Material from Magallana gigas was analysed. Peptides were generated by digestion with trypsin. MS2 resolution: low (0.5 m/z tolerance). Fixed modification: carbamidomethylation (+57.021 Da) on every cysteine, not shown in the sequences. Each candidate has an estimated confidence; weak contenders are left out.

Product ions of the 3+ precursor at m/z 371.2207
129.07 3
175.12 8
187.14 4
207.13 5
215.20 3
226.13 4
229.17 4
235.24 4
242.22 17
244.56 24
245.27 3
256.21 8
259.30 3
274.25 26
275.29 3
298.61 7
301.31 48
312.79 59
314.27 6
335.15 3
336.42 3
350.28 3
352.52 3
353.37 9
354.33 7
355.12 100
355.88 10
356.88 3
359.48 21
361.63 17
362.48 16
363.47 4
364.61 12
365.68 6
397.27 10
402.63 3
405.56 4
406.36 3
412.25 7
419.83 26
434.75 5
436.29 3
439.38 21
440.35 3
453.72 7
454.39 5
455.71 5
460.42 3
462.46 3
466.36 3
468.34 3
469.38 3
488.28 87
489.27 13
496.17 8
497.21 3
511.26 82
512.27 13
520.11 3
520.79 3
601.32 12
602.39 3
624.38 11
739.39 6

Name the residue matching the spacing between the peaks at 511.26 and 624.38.
The spacing of 113.12 matches leucine or isoleucine (L/I), whose residue mass is 113.08.

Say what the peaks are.
175.12  y(1)
226.13  b(2)-H2O
244.56  y(4)^2
274.25  y(2)
301.31  y(5)^2
312.79  b(6)^2
412.25  b(4)
419.83  b(8)^2
434.75  y(8)^2
488.28  y(4)
489.27  y(4)+i
511.26  b(5)
512.27  b(5)+i
601.32  y(5)
602.39  y(5)+i
624.38  b(6)
739.39  b(7)

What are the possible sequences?
DKAPVIDVVR
Confidence: very strong

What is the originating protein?
Large ribosomal subunit protein uL15 (CGI_10013084, K1RB07), residues 117 to 126 (shared; other genes: 5).

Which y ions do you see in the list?
y1, y2, y4, y5 and y8.

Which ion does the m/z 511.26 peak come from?
The ion b(5) gives the peak at m/z 511.26; it corresponds to the first 5 residues (DKAPV), charge 1+.